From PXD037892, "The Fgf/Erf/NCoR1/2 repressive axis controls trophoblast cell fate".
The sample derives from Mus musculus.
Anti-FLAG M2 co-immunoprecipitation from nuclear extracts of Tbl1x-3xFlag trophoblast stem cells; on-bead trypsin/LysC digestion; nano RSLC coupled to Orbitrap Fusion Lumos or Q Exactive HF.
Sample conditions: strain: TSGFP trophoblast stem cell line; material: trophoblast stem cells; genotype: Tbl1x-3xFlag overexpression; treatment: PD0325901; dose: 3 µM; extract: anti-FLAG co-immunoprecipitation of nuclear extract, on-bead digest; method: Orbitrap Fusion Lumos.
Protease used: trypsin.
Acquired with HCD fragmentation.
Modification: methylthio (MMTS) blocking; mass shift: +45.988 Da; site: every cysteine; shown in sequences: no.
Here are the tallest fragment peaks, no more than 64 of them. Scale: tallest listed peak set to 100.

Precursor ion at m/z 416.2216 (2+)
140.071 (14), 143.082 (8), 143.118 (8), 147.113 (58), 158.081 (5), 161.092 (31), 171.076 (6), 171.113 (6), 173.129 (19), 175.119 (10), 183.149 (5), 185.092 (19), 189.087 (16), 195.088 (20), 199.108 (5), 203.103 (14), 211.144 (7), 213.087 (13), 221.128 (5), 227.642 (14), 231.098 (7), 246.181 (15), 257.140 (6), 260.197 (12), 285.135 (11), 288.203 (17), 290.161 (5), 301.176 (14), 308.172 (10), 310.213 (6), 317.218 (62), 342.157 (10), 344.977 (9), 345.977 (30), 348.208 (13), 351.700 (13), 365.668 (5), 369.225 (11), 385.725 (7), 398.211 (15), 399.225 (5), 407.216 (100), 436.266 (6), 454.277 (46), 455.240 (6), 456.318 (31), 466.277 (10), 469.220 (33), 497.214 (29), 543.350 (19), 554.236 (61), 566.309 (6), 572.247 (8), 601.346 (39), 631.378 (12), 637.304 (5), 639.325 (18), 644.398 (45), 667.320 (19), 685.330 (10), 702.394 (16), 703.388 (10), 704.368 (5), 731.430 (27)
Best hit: ETFHGLK 99%
Formula: C38H58N10O11; Calculated mass: 830.4287 Da; Precursor error: -0.0 ppm; Explained intensity: 55%; Cleavages seen: 6 of 6; From protein: LINE-1 type transposase domain-containing protein 1 (L1td1, Q587J6); Protein's organism: Mus musculus; Order not fixed by the main ion series: none
Peak labels: 147.113 y1+; 260.197 y2+; 317.218 y3+; 454.277 y4+; 227.642 y4++; 601.346 y5+; 301.176 y5++; 702.394 y6+; 351.700 y6++; 231.098 b2+; 572.247 b5+; 685.330 b6+; 436.266 y4-H2O+; 213.087 b2-H2O+; 497.214 b4-H2O+; 554.236 b5-H2O+; 667.320 b6-H2O+; 203.103 a2+; 407.216 precursor-H2O++; 143.118 int(GL-CO); 171.113 int(GL); 195.088 int(HG); 257.140 int(FH-CO); 285.135 int(FH); 308.172 int(HGL); 342.157 int(FHG); 455.240 int(FHGL)